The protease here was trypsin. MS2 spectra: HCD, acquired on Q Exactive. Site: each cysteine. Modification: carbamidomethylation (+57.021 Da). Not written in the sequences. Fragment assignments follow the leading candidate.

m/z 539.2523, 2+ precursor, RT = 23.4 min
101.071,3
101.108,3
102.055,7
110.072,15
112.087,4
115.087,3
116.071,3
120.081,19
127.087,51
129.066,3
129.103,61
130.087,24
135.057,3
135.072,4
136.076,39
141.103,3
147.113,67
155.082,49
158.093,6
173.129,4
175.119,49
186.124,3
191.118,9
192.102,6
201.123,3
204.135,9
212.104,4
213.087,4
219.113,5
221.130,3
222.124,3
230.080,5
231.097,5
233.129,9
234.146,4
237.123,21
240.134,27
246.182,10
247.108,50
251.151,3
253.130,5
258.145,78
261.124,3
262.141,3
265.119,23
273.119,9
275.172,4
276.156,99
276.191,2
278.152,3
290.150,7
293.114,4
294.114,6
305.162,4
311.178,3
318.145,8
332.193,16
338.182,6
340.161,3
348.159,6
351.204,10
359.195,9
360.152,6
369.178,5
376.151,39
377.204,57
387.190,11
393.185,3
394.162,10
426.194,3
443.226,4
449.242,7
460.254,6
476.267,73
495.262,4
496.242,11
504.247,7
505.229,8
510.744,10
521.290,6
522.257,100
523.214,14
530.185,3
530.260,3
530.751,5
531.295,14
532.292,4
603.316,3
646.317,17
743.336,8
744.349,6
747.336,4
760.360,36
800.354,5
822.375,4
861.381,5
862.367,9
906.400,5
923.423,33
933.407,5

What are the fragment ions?
147.113 -> y1, 275.172 -> y2, 332.193 -> y3, 460.254 -> y4, 646.317 -> y6, 760.360 -> y7, 923.423 -> y8, 510.744 -> y9++, 155.082 -> b2, 318.145 -> b3, 129.103 -> y1-H2O, 130.087 -> y1-NH3, 258.145 -> y2-NH3, 443.226 -> y4-NH3, 743.336 -> y7-NH3, 906.400 -> y8-NH3, 530.185 -> b5-NH3, 127.087 -> a2, 290.150 -> a3, 101.071 -> imm Q, 101.108 -> imm K, 136.076 -> imm Y

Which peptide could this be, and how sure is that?
#1 GPYNDAQGQK 99%

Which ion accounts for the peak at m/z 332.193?
m/z 332.193 is assigned as y3, that is, the last 3 residues (GQK), charge 1+.

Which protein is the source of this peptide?
Sodium/potassium-transporting ATPase subunit beta-1 (ATP1B1, P08251, Gallus gallus), residues 138 to 147.

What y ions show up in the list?
y1, y2, y3, y4, y6, y7, y8 and y9.

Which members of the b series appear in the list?
b2 and b3.